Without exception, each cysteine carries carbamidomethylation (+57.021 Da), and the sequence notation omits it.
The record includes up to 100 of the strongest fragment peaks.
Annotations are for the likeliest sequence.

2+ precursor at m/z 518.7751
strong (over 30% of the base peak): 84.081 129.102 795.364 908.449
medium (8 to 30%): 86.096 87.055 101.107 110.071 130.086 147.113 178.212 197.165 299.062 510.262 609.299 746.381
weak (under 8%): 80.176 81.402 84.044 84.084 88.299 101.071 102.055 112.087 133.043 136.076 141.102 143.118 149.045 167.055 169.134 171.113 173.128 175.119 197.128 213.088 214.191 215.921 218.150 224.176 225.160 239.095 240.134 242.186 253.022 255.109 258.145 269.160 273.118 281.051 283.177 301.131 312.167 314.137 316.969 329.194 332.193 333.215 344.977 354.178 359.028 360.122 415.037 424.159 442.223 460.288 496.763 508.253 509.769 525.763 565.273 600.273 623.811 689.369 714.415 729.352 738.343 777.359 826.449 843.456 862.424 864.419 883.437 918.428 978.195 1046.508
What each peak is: -
Suggested sequence: no peptide assigned

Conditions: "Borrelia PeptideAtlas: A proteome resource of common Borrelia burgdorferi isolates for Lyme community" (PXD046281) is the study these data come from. Source organism: Borreliella burgdorferi. The sample: run type: fraction series; strain: B31-5A4; extract: total proteome, high pH reversed-phase fractionation; fraction: fraction 2.